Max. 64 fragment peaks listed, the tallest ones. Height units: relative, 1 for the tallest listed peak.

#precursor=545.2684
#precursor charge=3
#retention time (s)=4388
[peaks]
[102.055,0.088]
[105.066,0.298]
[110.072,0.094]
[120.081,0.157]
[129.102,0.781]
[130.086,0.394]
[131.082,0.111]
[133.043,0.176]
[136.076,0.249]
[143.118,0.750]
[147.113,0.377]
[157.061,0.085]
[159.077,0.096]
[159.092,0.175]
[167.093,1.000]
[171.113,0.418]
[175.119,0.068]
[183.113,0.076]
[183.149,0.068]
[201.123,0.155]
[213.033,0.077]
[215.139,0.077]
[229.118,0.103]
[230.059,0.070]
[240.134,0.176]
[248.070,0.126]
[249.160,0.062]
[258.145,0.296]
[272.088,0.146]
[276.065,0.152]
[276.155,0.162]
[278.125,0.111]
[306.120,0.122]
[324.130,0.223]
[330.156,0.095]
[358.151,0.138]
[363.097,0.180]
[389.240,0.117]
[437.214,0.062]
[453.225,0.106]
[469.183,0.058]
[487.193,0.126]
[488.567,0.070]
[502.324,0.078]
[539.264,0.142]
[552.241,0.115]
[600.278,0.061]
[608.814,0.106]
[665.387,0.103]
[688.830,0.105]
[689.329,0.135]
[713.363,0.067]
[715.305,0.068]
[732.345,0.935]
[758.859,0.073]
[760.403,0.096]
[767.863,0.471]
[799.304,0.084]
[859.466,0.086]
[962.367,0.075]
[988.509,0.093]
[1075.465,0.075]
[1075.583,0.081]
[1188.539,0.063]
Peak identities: y1 147.113, y2 276.155, y3 389.240, y4 502.324, y5 665.387, y6 859.466, y7 988.509, y9²⁺ 608.814, y10²⁺ 688.830, y11²⁺ 732.345, y11³⁺ 488.567, y12²⁺ 767.863, b2 171.113, b3 258.145, y1-H2O 129.102, y1-NH3 130.086, y12-H2O²⁺ 758.859, b3-H2O 240.134, a2 143.118, precursor-H2O³⁺ 539.264, int. AS-CO 131.082, int. AS 159.077, int. DI-CO 201.123, int. DI 229.118, int. SC[Carbamidomethyl]-H2O 230.059, int. SC[Carbamidomethyl] 248.070, int. C[Carbamidomethyl]D 276.065, int. EH[Carbamidomethyl]-H2O 306.120, int. EH[Carbamidomethyl] 324.130, int. H[Carbamidomethyl]Y-CO 330.156, int. H[Carbamidomethyl]Y 358.151, int. SC[Carbamidomethyl]D 363.097, int. IEH[Carbamidomethyl] 437.214, int. EH[Carbamidomethyl]Y-H2O 469.183, int. EH[Carbamidomethyl]Y 487.193, int. DIEH[Carbamidomethyl] 552.241, int. IEH[Carbamidomethyl]Y 600.278, Imm-E 102.055, Imm-H 110.072, Imm-C(cam) 133.043, Imm-Y 136.076, y10²⁺+i 689.329
Rank 1: VASC[Carbamidomethyl]DIEH[Carbamidomethyl]YLLEK, probable
Modifications: carbamidomethylation on C4 and carbamidomethylation on H8
Calculated mass: 1632.7818 Da
Intensity explained: 73%
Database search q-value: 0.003
Observed mass: 1632.783 Da

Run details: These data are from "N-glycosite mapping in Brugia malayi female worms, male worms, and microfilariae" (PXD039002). Source species: Brugia malayi. Cleavage enzyme: trypsin. Fragmentation was carried out by HCD, with Q Exactive as the instrument.